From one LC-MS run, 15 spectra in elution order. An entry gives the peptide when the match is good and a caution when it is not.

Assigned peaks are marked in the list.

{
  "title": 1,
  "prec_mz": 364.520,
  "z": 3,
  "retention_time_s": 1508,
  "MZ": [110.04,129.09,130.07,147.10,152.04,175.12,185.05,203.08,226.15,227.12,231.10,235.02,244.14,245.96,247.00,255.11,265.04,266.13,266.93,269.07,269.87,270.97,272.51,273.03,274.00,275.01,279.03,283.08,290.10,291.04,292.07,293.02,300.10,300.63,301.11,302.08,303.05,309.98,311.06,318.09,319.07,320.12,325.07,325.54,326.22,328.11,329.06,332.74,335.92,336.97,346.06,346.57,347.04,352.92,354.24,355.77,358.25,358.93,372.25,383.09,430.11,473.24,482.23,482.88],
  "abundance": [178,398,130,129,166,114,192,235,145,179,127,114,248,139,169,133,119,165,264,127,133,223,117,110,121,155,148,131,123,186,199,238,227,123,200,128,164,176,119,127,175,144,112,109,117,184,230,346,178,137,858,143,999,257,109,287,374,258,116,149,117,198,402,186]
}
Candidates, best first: no peptide assigned

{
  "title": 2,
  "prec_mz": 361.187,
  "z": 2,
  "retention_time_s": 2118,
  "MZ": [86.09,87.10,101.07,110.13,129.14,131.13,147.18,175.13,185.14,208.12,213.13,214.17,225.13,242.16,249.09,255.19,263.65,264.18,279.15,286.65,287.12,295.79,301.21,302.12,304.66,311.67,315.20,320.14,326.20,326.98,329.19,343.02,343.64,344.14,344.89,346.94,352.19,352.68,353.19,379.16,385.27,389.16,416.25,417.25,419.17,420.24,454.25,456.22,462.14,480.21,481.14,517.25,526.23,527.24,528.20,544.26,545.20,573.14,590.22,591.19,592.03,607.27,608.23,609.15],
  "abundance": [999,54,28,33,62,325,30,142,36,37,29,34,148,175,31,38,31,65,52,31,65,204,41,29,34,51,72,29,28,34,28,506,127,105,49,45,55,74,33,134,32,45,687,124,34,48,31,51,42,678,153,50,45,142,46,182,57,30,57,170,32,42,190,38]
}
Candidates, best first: no confident match

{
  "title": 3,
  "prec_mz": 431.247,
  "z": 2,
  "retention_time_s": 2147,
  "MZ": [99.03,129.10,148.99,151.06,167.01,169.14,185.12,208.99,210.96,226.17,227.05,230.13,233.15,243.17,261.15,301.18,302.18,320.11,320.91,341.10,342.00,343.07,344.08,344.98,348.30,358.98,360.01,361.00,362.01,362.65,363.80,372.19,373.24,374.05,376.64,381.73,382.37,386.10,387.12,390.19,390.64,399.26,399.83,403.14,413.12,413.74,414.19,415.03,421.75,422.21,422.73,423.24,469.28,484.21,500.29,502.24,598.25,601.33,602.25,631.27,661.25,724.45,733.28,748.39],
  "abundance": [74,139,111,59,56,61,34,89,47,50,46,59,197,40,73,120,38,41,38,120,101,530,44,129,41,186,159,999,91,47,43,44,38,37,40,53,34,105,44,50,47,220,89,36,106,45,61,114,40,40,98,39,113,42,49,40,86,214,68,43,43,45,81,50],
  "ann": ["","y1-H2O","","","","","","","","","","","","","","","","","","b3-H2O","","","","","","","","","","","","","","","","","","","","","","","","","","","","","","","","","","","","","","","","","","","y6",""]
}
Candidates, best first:
#1 KMVENIK 0.30
#2 IERTTNK 0.10

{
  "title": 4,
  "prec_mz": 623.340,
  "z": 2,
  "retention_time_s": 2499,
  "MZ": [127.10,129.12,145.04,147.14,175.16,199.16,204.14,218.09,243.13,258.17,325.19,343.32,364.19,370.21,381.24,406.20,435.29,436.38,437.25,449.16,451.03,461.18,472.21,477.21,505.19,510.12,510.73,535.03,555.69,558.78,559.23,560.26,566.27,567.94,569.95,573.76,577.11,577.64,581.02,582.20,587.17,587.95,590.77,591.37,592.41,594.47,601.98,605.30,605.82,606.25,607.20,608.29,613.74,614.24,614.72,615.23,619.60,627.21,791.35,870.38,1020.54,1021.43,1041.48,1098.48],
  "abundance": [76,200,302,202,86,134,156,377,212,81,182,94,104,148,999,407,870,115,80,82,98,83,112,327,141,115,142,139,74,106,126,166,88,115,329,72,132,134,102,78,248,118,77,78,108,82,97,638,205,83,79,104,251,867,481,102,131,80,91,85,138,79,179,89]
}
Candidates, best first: none found

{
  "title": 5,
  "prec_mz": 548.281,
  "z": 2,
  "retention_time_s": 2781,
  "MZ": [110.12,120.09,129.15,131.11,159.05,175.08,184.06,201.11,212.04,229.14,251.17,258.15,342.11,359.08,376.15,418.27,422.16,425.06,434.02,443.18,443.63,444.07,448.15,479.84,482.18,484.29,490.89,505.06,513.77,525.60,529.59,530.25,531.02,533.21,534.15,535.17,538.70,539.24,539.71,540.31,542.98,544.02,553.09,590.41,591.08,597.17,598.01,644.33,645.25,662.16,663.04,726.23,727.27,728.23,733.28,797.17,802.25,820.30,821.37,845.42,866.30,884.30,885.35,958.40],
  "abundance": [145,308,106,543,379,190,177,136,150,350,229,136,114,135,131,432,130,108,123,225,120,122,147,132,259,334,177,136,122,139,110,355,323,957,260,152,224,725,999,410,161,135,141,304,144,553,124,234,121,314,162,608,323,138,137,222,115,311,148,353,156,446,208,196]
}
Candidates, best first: no reliable match

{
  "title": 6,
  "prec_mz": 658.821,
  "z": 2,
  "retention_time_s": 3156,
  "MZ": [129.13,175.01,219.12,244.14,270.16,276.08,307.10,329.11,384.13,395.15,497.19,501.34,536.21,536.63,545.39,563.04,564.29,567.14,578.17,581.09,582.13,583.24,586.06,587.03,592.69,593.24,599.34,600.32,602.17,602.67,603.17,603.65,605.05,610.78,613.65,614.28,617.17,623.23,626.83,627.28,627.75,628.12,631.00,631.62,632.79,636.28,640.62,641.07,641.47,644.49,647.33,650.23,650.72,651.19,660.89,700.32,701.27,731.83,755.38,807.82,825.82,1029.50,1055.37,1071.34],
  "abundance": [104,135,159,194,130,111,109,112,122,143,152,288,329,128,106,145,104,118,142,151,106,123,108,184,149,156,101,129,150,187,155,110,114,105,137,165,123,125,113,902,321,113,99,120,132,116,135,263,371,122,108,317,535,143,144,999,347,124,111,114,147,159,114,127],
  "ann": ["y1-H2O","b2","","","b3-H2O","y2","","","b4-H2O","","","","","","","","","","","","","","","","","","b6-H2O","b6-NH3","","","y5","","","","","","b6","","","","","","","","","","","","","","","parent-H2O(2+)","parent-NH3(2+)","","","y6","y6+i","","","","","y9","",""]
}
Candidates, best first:
#1 SSLNSQPPTEEK 0.80

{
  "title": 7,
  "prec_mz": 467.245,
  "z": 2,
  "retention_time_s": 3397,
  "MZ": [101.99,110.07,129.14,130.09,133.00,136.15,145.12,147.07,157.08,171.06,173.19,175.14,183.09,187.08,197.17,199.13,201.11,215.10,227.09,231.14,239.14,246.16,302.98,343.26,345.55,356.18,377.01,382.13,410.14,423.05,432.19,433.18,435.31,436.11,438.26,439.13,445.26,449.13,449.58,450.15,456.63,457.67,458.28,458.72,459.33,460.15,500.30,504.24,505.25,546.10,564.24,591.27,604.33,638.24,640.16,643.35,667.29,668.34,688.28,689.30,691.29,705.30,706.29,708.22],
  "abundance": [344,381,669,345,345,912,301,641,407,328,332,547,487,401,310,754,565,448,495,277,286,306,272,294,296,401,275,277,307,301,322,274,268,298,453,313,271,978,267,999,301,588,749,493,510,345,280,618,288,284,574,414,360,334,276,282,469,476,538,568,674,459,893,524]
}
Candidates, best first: none found

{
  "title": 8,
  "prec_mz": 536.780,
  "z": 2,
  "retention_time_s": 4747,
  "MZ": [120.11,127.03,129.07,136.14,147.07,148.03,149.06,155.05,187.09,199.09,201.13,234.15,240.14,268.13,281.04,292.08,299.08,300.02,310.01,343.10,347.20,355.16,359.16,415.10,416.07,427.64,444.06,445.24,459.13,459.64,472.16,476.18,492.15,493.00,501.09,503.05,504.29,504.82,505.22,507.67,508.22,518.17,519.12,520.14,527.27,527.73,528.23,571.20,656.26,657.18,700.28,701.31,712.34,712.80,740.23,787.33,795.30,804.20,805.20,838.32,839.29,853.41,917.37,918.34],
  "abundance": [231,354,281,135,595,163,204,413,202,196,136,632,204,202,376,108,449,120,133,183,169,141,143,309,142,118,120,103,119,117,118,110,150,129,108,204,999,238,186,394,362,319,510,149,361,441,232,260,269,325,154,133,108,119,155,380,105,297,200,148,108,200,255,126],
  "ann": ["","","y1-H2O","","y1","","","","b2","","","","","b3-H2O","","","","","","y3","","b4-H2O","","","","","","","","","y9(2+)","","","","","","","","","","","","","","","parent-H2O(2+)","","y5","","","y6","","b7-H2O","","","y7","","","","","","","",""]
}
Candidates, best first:
#1 EGVSEDLPVK 0.95
Modifications: none
Molecular formula: C46H77N11O18
Intensity explained: 20%

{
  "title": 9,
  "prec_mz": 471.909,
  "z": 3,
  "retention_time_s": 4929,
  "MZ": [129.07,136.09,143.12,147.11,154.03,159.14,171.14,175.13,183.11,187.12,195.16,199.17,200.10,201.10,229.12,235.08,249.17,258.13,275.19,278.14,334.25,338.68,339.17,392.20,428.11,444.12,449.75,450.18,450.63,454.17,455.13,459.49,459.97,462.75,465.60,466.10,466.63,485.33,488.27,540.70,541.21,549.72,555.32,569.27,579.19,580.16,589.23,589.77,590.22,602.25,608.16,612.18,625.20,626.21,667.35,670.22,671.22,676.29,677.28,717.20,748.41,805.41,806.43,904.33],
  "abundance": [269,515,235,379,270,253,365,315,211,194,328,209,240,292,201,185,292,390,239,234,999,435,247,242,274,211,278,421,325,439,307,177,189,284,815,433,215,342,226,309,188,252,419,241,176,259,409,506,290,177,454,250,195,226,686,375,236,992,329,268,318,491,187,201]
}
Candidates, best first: no peptide assigned

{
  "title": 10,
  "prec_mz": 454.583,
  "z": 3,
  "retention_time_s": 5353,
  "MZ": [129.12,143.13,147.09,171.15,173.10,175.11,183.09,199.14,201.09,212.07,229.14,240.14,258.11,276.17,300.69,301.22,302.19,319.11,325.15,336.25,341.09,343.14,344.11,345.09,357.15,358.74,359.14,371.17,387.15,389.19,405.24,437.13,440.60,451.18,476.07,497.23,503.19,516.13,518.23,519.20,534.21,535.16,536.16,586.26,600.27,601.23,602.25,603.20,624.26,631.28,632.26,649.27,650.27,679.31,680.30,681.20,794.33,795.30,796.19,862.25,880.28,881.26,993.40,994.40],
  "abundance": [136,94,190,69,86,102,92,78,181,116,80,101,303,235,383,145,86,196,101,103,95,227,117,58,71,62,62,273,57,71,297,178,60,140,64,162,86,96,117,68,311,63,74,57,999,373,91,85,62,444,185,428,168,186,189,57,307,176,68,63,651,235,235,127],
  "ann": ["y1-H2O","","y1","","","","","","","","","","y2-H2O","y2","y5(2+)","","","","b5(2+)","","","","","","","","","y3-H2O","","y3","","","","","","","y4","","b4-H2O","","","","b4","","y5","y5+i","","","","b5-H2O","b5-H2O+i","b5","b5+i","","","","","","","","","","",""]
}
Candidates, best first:
#1 EYKDIIPNIEK 0.99
Modifications: none
Molecular formula: C62H100N14O20
Intensity explained: 42%

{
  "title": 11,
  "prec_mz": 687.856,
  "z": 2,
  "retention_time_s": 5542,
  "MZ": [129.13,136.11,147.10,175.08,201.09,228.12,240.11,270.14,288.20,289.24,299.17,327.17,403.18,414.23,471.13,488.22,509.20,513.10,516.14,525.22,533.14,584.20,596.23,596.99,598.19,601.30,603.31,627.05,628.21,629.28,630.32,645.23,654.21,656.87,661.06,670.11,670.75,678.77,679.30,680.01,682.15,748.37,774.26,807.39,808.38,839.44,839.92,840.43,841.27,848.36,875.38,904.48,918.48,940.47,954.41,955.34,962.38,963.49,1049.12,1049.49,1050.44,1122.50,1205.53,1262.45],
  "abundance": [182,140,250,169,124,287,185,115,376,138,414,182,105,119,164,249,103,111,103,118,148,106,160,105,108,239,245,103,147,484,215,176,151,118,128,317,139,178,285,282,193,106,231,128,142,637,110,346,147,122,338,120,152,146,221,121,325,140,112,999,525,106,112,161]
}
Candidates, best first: no peptide assigned

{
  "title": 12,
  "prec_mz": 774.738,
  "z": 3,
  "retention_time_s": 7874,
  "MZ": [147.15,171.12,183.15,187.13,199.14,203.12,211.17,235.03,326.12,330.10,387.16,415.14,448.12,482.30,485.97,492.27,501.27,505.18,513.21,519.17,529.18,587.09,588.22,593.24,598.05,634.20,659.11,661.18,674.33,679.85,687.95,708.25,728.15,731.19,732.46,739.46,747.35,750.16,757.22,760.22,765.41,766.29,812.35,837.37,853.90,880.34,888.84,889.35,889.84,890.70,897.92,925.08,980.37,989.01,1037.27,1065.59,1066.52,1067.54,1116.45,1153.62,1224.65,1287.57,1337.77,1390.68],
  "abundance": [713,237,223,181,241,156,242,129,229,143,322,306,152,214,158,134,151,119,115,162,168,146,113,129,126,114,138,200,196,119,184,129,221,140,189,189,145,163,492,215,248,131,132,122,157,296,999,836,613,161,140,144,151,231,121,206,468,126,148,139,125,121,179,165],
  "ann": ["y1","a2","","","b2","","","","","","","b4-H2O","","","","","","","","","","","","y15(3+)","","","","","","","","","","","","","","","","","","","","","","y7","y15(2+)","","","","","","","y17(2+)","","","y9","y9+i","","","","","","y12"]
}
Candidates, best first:
#1 VVFSIPC[Carbamidomethyl]EPNLDALIQNQHK 0.30
#2 LLTSDVQDIAQFPYKGDGLNK 0.15

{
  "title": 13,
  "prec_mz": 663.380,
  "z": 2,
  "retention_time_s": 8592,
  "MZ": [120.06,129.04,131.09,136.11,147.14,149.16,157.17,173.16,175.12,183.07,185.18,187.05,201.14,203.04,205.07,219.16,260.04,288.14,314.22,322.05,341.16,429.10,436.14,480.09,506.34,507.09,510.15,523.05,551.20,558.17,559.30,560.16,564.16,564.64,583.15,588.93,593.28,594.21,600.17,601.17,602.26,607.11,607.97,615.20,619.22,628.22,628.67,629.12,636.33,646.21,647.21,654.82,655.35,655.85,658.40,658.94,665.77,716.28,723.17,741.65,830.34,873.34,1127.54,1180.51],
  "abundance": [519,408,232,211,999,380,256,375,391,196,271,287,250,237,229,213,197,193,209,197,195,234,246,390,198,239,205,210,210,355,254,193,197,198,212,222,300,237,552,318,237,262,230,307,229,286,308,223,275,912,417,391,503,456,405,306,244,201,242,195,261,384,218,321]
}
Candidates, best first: unassigned

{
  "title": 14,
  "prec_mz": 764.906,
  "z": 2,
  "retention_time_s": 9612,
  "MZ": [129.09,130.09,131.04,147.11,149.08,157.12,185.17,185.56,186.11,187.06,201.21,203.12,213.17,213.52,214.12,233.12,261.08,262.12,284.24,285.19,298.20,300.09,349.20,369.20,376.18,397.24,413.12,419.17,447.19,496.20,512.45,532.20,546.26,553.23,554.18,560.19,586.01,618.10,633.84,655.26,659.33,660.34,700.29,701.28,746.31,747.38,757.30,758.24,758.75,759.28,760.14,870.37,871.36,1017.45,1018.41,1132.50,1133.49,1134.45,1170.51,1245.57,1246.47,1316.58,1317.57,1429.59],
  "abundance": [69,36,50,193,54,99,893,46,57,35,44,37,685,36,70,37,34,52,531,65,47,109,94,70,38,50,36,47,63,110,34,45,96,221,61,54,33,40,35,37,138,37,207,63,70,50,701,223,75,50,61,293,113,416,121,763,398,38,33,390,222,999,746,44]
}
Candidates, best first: unknown

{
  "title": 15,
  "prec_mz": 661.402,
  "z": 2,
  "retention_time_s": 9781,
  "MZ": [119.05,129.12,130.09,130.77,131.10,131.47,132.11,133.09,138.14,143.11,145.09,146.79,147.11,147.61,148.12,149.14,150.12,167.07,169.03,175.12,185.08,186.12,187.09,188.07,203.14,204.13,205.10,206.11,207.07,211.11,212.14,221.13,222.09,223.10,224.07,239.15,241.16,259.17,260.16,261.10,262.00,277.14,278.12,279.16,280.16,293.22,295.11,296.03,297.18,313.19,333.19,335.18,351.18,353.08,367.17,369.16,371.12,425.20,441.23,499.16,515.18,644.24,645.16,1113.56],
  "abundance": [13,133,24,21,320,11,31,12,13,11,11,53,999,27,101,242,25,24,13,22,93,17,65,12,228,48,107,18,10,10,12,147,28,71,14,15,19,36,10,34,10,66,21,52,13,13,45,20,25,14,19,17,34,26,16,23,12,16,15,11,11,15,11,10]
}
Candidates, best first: unknown

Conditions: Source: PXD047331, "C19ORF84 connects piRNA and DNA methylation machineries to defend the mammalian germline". Species sampled: Mus musculus. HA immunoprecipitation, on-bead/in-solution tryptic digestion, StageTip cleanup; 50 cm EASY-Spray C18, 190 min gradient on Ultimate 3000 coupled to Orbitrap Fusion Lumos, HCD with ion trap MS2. The enzyme used for digestion was trypsin. How were the spectra acquired? On Orbitrap Fusion Lumos, using HCD. Expect fragment mass errors of up to 0.5 m/z.